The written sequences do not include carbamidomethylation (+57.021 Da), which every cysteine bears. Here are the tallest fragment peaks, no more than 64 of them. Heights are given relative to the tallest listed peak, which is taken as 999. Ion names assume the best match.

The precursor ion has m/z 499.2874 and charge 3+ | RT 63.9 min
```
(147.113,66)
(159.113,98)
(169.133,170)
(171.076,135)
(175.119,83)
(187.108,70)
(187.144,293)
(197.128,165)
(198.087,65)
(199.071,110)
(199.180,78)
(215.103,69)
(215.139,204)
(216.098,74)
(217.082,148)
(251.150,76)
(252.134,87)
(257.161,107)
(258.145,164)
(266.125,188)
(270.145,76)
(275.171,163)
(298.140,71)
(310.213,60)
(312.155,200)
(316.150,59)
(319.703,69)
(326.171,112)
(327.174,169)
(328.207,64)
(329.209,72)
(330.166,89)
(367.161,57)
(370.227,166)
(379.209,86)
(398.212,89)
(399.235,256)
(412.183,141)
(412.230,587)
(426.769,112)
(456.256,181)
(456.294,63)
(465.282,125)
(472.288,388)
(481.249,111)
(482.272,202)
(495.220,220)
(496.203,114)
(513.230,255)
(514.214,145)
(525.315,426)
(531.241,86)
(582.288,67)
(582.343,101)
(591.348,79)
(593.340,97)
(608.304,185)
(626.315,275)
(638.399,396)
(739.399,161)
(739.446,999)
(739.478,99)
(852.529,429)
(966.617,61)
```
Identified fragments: 147.11 -> y1 +K; 275.17 -> y2 +Q; 412.23 -> y3 +H; 525.32 -> y4 +I; 638.40 -> y5 +L; 319.70 -> y5++; 739.45 -> y6 +T; 370.23 -> y6++; 852.53 -> y7 +L; 426.77 -> y7++; 591.35 -> y10++ +DTL; 216.10 -> b2 +QS; 531.24 -> b5 +VDT; 257.16 -> y2-H2O; 258.15 -> y2-NH3; 582.34 -> y10-H2O++; 198.09 -> b2-H2O; 199.07 -> b2-NH3; 298.14 -> b3-NH3; 412.18 -> b4-H2O; 513.23 -> b5-H2O; 514.21 -> b5-NH3; 626.32 -> b6-H2O; 739.40 -> b7-H2O; 159.11 -> internal-SV-CO; 187.11 -> internal-SV; 187.14 -> internal-TL-CO; 197.13 -> internal-TL-H2O; 215.10 -> internal-VD; 215.14 -> internal-TL; 217.08 -> internal-DT; 251.15 -> internal-IH; 266.13 -> internal-HQ; 312.16 -> internal-DTL-H2O; 316.15 -> internal-VDT; 330.17 -> internal-DTL; 379.21 -> internal-IHQ; 465.28 -> internal-TLIH
Peptide: QSVDTLLTLIHQK
Assignment confidence: almost certain
PTMs: none
Formula: C66H114N18O21
Matched intensity: 68%
Bonds covered: 10 of 12
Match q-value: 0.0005
Protein: Ribose 1,5-bisphosphate phosphokinase PhnN (phnN, Q8X5P4)
Residues: 166-178
Protein's organism: Escherichia coli
Neutral mass: 1494.840 Da

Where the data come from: Sampled organism(s): Escherichia coli. Sample details: run type: fraction series; strain: K12; material: affinity pull-down eluate from cell lysate; genotype: SPA-tagged rpoB; treatment: anti-FLAG pull-down, bait RpoB; extract: sulfo-SDA crosslinked tryptic peptides, peptide size exclusion fraction; fraction: SEC fraction 10. Cleavage enzyme: trypsin. Spectra from Orbitrap Fusion Lumos.